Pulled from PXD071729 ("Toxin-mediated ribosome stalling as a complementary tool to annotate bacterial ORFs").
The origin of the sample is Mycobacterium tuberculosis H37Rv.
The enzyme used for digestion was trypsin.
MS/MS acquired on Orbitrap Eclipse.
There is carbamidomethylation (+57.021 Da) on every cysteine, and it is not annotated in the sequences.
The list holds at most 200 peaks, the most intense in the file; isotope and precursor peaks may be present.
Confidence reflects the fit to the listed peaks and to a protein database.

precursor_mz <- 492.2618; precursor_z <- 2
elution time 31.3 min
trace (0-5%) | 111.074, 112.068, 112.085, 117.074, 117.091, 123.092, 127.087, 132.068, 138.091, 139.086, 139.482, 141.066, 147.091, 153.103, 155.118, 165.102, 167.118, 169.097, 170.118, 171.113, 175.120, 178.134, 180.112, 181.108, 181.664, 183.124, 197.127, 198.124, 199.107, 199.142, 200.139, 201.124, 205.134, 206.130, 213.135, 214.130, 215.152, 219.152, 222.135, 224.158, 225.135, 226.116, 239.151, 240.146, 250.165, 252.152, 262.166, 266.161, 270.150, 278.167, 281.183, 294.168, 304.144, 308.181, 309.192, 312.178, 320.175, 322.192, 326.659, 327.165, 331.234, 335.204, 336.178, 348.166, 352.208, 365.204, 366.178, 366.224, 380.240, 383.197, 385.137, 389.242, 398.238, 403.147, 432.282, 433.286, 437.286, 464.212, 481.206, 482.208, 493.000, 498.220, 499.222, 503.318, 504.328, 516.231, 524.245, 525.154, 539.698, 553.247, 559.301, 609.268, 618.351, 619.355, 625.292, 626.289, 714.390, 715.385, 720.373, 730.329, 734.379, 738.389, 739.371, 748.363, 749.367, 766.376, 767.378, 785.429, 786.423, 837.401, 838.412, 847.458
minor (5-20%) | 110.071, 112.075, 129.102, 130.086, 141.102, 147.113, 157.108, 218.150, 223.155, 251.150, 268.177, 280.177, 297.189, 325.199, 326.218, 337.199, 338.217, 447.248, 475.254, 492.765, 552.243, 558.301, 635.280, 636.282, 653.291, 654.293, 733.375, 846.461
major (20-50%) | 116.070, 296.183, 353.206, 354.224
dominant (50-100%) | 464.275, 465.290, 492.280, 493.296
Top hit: HLDDATIAK, probability 0.99
Mods: none
Formula: C42H70N12O15
Monoisotopic mass: 982.5084 Da
Bonds covered: 8 of 8
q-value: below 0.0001
Source protein: Isocitrate lyase (icl, P9WKK7)
Location: 323-331
Species: Mycobacterium tuberculosis
Precursor neutral mass: 982.509 Da
Peak assignments: immonium H 110.071 | immonium H iso1 111.074 | y1-H2O 129.102 | y1-NH3 130.086 | y1 147.113 | y2-H2O 200.139 | y2-NH3 201.124 | y2 218.150 | y2 iso1 219.152 | a2 223.155 | a2 iso1 224.158 | b2 251.150 | b2 iso1 252.152 | y3 331.234 | b3-H2O 348.166 | b3 366.178 | int. DDAT 403.147 | y4 432.282 | b4 481.206 | b4 iso1 482.208 | y5 503.318 | a5 524.245 | b5 552.243 | b5 iso1 553.247 | y6 618.351 | y6 iso1 619.355 | a6 625.292 | b6-H2O 635.280 | b6-H2O iso1 636.282 | b6 653.291 | b6 iso1 654.293 | y7 733.375 | y7 iso1 734.379 | b7-H2O 748.363 | b7-H2O iso1 749.367 | b7 766.376 | b7 iso1 767.378 | b8 837.401 | b8 iso1 838.412 | y8 846.461 | y8 iso1 847.458
Probably co-isolated: TPAGVPAGASR (2+), giving y1 175.120 | b2 199.107 | b4 327.165 | y6 558.301 | y8 714.390 | y9 785.429